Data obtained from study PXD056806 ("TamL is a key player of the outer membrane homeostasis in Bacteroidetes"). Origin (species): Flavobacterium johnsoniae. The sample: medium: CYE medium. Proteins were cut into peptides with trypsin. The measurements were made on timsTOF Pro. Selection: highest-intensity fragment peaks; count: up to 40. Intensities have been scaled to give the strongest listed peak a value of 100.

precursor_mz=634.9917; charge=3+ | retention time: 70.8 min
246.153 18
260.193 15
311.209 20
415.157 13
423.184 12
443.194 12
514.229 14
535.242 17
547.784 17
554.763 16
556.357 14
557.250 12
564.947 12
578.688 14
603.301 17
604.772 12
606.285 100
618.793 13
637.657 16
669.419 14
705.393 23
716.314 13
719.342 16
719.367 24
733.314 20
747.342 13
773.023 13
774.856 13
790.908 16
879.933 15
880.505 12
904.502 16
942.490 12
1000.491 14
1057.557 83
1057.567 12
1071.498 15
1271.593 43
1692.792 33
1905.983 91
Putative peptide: VVDSSGMGIPGAIIASSDAR [90%]
PTMs: none | Formula: C79H135N23O29S
Fragment matches: 246.153 -> y2, 535.242 -> y5, 606.285 -> y6, 719.367 -> y7, 733.314 -> b8, 942.490 -> y10-H2O, 1000.491 -> b11, 1057.567 -> y11, 1071.498 -> b12